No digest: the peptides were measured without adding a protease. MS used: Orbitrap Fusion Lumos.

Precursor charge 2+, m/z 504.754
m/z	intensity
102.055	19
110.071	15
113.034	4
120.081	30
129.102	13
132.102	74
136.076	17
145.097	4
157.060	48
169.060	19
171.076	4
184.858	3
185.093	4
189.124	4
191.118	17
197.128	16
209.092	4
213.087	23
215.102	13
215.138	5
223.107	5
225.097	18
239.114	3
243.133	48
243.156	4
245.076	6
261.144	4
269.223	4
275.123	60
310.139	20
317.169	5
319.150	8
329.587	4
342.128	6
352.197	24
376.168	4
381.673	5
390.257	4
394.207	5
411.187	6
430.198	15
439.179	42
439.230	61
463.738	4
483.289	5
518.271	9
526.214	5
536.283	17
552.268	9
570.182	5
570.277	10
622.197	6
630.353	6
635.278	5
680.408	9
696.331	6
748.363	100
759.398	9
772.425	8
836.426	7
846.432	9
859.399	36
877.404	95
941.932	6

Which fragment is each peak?
y1 +L = 132.10, y2 +E = 261.14, y3 +D = 376.17, y5 +PP = 570.28, b2 +LT = 215.14, b3 +H = 352.20, b4 +S = 439.23, b5 +P = 536.28, b6 2+ +P = 317.17, b7 +D = 748.36, b8 +E = 877.40, y2-H2O = 243.13, y5-H2O = 552.27, b2-H2O = 197.13, b5-H2O = 518.27, b8-H2O = 859.40, b8-H2O 2+ = 430.20, SP internal = 185.09, PD internal = 213.09, HS internal = 225.10, TH internal = 239.11, DE internal = 245.08, PPD internal = 310.14, PDE internal = 342.13, PPDE internal = 439.18, imm. E = 102.06, imm. H = 110.07

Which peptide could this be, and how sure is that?
LTHSPPDEL
Assignment confidence: confident, 99%